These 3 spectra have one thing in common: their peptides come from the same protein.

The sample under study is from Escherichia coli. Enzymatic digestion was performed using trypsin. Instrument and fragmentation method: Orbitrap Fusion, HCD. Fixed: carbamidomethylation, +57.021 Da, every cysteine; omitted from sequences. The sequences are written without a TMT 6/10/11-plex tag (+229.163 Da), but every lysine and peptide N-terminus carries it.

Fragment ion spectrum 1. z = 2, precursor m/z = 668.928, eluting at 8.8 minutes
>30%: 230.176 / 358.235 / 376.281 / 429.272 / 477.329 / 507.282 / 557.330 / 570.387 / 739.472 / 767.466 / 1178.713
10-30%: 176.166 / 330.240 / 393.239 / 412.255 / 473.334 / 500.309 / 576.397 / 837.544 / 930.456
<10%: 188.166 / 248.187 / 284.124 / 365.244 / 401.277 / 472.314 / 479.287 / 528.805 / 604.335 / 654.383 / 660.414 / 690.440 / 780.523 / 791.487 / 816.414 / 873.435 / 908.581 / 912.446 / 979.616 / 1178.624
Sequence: QAAGPLPPK (confidence 99%)
What each peak is: [(376.28, "y1"), (473.33, "y2"), (570.39, "y3"), (780.52, "y5"), (837.54, "y6"), (908.58, "y7"), (979.62, "y8"), (358.24, "b1"), (429.27, "b2"), (500.31, "b3"), (557.33, "b4"), (654.38, "b5"), (767.47, "b6"), (330.24, "a1"), (401.28, "a2"), (472.31, "a3"), (739.47, "a6"), (660.41, "p-NH3^2+")]

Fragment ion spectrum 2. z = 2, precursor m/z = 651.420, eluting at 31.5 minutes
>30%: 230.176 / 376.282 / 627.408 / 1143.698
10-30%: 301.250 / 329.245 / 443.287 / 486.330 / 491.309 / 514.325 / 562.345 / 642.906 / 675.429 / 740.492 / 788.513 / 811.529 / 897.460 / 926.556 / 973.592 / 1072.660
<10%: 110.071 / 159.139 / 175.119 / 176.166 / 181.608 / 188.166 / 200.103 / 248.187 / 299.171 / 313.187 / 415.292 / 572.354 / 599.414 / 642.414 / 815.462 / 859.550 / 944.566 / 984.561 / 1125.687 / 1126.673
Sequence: VNALLADK (confidence 99%)
What each peak is: [(376.28, "y1"), (491.31, "y2"), (562.35, "y3"), (675.43, "y4"), (788.51, "y5"), (859.55, "y6"), (973.59, "y7"), (329.25, "b1"), (443.29, "b2"), (514.33, "b3"), (627.41, "b4"), (740.49, "b5"), (811.53, "b6"), (926.56, "b7"), (301.25, "a1"), (415.29, "a2"), (486.33, "a3"), (599.41, "a4"), (642.41, "p-H2O^2+"), (642.91, "p-NH3^2+")]

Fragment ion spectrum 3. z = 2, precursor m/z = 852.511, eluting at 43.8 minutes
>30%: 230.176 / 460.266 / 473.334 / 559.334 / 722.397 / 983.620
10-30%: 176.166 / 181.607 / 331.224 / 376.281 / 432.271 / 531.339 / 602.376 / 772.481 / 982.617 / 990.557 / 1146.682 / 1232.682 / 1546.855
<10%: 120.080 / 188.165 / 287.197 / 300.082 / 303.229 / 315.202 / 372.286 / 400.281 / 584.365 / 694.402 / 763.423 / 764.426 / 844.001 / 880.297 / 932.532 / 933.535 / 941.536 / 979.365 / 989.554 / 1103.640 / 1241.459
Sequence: TEVYPIGIEPK (confidence 99%)
What each peak is: [(376.28, "y1"), (473.33, "y2"), (602.38, "y3"), (772.48, "y5"), (982.62, "y7"), (331.22, "b1"), (460.27, "b2"), (559.33, "b3"), (722.40, "b4"), (932.53, "b6"), (989.55, "b7"), (584.37, "y3-H2O"), (303.23, "a1"), (432.27, "a2"), (531.34, "a3"), (694.40, "a4"), (844.00, "p-NH3^2+")]

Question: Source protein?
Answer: Trehalose-6-phosphate synthase (otsA, Q8XCE7).

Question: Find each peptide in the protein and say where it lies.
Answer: VNALLADK (109-116), TEVYPIGIEPK (221-231), QAAGPLPPK (236-244).

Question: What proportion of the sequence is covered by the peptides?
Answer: The peptides cover 28 of the 474 residues, i.e. 6%.